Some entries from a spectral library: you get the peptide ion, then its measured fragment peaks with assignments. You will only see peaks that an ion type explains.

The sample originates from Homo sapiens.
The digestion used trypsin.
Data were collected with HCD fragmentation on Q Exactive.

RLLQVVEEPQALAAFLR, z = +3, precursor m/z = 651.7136
	175.119|100 "y1"
	297.156|28 "int(PQA)"
	506.307|32 "y4"
	511.335|24 "b4"
	577.345|51 "y5"
	582.410|13 "a5"
	610.402|60 "b5"
	681.479|20 "a6"
	690.433|39 "y6"
	709.475|37 "b6"
	761.465|78 "y7"
	838.510|38 "b7"
	889.521|31 "y8"
	967.552|88 "b8"
	986.577|37 "y9"
Confidence in the match: 99%

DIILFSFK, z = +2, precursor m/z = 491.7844
	84.081|6 "imm K-17"
	86.097|100 "imm L/I"
	120.081|16 "imm F"
	129.102|9 "y1-18"
	130.086|2 "y1-17"
	147.112|10 "y1"
	199.180|15 "int(II-28)"
	201.123|56 "a2"
	227.175|10 "int(II)"
	229.118|9 "b2"
	294.181|6 "y2"
	342.203|1 "b3"
	348.191|2 "int(LFS)"
	381.214|9 "y3"
	437.279|2 "b4-18"
	528.283|7 "y4"
	641.364|7 "y5"
	754.447|6 "y6"
Confidence in the match: 99%

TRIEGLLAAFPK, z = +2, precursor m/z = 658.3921
	102.055|9 "imm E"
	120.081|71 "imm F"
	129.102|35 "y1-18"
	130.086|10 "y1-17"
	147.112|29 "y1"
	226.155|24 "y2-18"
	241.130|6 "b2-17"
	244.165|100 "y2"
	391.233|10 "y3"
	500.284|7 "b4"
	670.388|8 "b6"
	783.475|10 "b7"
	854.507|14 "b8"
	897.549|16 "a9"
	925.545|36 "b9"
	1044.617|46 "a10"
	1072.613|30 "b10"
Confidence in the match: 99%

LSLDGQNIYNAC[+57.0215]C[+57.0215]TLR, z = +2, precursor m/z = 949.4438
	133.042|4 "imm C(cam)"
	136.076|28 "imm Y"
	158.092|5 "y1-17"
	173.128|22 "a2"
	175.119|45 "y1"
	183.113|12 "b2-18"
	186.087|6 "int(GQ)"
	200.139|5 "int(NI-28)"
	201.123|35 "b2"
	215.138|5 "int(TL)"
	228.134|12 "int(NI)"
	229.118|7 "int(LD)"
	243.110|5 "int(QN)"
	288.204|8 "y2"
	296.197|13 "b3-18"
	300.128|5 "int(GQN)"
	301.113|14 "int(DGQ)"
	389.251|11 "y3"
	415.156|6 "int(DGQN)"
	549.283|7 "y4"
	596.301|6 "b6-18"
	709.311|18 "y5"
	710.335|7 "b7-18"
	780.344|51 "y6"
	894.390|45 "y7"
	1057.456|100 "y8"
	1170.531|27 "y9"
	1284.586|26 "y10"
	1469.676|6 "y12"
	1584.679|14 "y13"
	1585.695|21 "y13 iso1"
Confidence in the match: 99%

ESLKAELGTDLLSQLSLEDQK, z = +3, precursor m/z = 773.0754
	199.071|29 "b2-18"
	217.081|24 "b2"
	257.160|25 "y2-18"
	258.144|100 "y2-17"
	275.171|36 "y2"
	296.196|50 "int(LLS-18)"
	314.206|24 "int(LLS)"
	329.182|24 "int(KAE)"
	390.198|29 "y3"
	632.323|30 "y5"
	719.356|90 "y6"
	832.436|55 "y7"
	943.481|34 "y8-17"
	960.490|30 "y8"
	1044.520|82 "b10"
	1047.535|68 "y9"
	1157.597|26 "b11"
Confidence in the match: 99%